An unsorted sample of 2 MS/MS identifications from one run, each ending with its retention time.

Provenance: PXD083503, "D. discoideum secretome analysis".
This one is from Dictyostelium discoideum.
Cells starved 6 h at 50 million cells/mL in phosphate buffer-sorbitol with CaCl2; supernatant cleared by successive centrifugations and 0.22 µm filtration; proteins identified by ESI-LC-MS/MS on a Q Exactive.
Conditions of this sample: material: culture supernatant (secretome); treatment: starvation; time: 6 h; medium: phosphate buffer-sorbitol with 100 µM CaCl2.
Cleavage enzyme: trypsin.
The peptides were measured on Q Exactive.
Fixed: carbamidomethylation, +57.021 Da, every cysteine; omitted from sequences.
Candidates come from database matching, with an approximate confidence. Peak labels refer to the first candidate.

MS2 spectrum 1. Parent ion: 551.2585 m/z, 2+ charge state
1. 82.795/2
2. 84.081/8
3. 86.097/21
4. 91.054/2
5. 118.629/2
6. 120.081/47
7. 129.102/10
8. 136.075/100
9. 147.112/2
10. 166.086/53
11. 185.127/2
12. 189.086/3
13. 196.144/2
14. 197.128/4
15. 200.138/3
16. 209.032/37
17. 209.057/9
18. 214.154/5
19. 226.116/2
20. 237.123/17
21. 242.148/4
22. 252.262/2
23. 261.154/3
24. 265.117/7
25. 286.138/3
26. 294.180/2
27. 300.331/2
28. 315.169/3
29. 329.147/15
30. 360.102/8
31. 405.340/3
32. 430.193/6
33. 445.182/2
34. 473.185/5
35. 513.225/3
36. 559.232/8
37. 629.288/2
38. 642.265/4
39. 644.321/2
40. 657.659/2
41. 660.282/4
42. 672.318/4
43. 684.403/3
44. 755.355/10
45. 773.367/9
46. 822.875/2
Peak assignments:
166.086: y1
329.147: y2
200.138: b2
315.169: b3
430.193: b4
559.232: b5
672.318: b6
773.367: b7
755.355: b7-H2O
644.321: a6
237.123: int TY-CO
265.117: int TY
360.102: int DDE
473.185: int DDEI
84.081: immonium K-NH3
86.097: immonium L/I
120.081: immonium F
136.075: immonium Y
Possible sequences:
1. AKDDEITYF | confident, 99%
RT (min): 38.4

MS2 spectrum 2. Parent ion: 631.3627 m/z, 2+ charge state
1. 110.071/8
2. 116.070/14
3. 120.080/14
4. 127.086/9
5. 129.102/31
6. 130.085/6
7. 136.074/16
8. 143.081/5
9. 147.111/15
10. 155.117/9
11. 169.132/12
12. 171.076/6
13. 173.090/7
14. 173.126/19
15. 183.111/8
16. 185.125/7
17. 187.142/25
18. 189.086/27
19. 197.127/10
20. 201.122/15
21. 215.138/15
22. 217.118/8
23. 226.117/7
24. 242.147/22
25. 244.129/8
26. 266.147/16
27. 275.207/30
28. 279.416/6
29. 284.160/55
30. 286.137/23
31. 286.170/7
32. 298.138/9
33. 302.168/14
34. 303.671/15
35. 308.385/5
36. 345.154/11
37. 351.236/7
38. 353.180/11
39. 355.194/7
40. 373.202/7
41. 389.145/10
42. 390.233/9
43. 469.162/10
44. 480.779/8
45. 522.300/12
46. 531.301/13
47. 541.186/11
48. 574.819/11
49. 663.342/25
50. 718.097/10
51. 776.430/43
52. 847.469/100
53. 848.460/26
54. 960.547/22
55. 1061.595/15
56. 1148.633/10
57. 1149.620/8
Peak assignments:
147.111: y1
275.207: y2
390.233: y3
663.342: y5
776.430: y6
847.469: y7
960.547: y8
480.779: y8^2
1061.595: y9
531.301: y9^2
1148.633: y10
574.819: y10^2
201.122: b2
302.168: b3
129.102: y1-H2O
130.085: y1-NH3
373.202: y3-NH3
522.300: y9-H2O^2
183.111: b2-H2O
284.160: b3-H2O
173.126: a2
171.076: int ST-H2O
187.142: int TI-CO
189.086: int ST
197.127: int TI-H2O
215.138: int TI
244.129: int DK
345.154: int ALC
389.145: int CID
Possible sequences:
1. LSTIALCIDKK | confident, 99%
RT (min): 31.0